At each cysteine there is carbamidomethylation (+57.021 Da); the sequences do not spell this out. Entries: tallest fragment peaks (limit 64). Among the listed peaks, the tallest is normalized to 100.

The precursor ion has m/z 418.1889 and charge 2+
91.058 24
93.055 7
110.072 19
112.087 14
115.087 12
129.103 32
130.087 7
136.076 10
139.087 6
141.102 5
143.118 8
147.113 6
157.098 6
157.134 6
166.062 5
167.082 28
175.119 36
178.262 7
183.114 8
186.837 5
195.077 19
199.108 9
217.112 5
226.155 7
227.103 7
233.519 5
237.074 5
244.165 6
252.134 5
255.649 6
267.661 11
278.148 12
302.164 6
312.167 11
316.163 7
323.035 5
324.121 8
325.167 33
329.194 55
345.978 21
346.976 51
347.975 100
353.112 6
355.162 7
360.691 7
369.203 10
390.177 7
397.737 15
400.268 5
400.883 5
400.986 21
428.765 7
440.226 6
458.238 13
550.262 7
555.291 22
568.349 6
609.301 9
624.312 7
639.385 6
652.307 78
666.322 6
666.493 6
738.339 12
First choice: LS(ph)PEPGR
ID confidence: 99%
PTMs: phosphorylation on S2 | Elemental formula: C32H55N10O14P | Calculated mass: 834.3637 Da | Mass error: -0.5 ppm | Backbone bonds with an ion: 4 of 6 | Neutral mass: 834.363 Da | Order not fixed by the main ion series: L1-S2, P5-G6
Ion assignments:
  112.087 imm. R-NH3
  175.119 y1
  183.114 b2-H3PO4
  278.148 y5^2
  312.167 y3-NH3
  329.194 y3
  369.203 precursor-H3PO4^2
  440.226 y4-H2O
  458.238 y4
  555.291 y5
  624.312 y6-H3PO4

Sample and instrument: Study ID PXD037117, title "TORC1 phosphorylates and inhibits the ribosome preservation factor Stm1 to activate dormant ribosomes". Species in the dataset: Saccharomyces cerevisiae and Homo sapiens. Experimental condition: extract: phosphopeptides (Fe(III)-IMAC enrichment). Acquisition was done on Orbitrap Fusion Lumos.